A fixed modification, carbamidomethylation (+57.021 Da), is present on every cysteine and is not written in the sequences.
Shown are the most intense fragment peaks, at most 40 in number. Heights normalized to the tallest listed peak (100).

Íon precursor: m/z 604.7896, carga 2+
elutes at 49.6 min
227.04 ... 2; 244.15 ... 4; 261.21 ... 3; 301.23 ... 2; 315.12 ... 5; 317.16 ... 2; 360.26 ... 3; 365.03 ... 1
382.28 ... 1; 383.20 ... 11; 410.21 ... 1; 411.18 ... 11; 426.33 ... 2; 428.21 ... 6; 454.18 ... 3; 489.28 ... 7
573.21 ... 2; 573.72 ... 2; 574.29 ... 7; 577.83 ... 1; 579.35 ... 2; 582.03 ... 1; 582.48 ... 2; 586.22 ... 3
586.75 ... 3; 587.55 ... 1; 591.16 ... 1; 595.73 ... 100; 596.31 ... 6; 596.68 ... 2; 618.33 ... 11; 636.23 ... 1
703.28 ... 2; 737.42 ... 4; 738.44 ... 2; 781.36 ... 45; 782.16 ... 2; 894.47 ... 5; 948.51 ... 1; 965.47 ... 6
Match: QDAIYEEVNK, 99%
Modifications: none
Calculated monoisotopic mass: 1207.5721 Da
Intensity explained: 77%
Source protein: TauD/TfdA-like domain-containing protein (AB1Y20_019247, A0AB34JVA2)
Fragment matches:
m/z 261.21: y2
m/z 360.26: y3
m/z 489.28: y4
m/z 618.33: y5
m/z 781.36: y6
m/z 894.47: y7
m/z 965.47: y8
m/z 315.12: b3
m/z 428.21: b4
m/z 411.18: b4-NH3
m/z 573.21: b5-H2O
m/z 574.29: b5-NH3
m/z 703.28: b6-NH3
m/z 595.73: p-H2O²⁺

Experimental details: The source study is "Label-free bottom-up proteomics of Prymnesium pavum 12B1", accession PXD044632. Derived from Prymnesium parvum. Sample conditions: strain: 12B1; material: lyophilized cell pellet; extract: tryptic peptides (urea/SDS lysate). The peptides result from digestion with trypsin. The peptide ions were fragmented by CID; the mass spectrometer was Orbitrap Fusion. Expect fragment mass errors of up to 0.5 m/z.